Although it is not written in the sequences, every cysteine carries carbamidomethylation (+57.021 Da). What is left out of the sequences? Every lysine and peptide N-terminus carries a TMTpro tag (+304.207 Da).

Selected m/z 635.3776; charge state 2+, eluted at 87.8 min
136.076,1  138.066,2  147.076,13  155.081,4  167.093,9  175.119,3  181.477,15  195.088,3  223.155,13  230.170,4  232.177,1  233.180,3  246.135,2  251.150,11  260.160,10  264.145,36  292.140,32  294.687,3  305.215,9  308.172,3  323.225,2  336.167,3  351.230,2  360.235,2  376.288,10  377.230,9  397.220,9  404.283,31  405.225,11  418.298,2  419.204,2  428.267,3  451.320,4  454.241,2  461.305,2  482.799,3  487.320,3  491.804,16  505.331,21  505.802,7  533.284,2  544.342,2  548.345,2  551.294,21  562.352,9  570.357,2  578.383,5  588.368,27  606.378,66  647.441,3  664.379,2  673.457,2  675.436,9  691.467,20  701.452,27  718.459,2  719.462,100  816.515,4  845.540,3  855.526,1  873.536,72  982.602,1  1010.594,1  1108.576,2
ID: VTTLPGHIQ, probability 99%
Mods: only the fixed ones
Theoretical neutral mass: 1268.7413 Da
Precursor error: -0.5 ppm
Bonds covered: 8 of 8
Measured neutral mass: 1268.741 Da
Specificity: one end was not made by the enzyme
Order not shown by the fragments: none
Fragment ions: b4 at 719.462, b6 at 873.536, b3 at 606.378, int PGH at 292.140, b1 at 404.283, b3-H2O at 588.368, b4-H2O at 701.452, b2 at 505.331, y5 at 551.294, a4 at 691.467, int HI-CO at 223.155, y1 at 147.076, int HI at 251.150, int LPGH at 405.225, a1 at 376.288, y2 at 260.160, whole tag at 305.215, int GH-CO at 167.093, y3 at 397.220, b7^2 at 505.802, a3 at 578.383, b5 at 816.515, int PG at 155.081, a6 at 845.540, b2-H2O at 487.320, int GH at 195.088, int GHI at 308.172, y4 at 454.241, y6 at 664.379, b7 at 1010.594, a7 at 982.602, b6-H2O at 855.526

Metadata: The study covers Homo sapiens and Mus musculus. The study tests whether the enzyme PCMT1 forms the C-terminal cyclic imide degron recognised by cereblon (CRBN), and how PCMT1 and CRBN regulate substrates such as GLUL and PPA1. The deposited runs are high-pH fractions of one TMT-multiplexed proteome of hippocampus from wild-type and Crbn knockout mice, with 4 mice per genotype. The sample: run type: fraction series; material: hippocampus; tmt channels: wild type and Crbn knockout mice (4 each); fraction: 10. Digestion enzyme: trypsin. The peptide ions were fragmented by HCD; the mass spectrometer was Orbitrap Eclipse.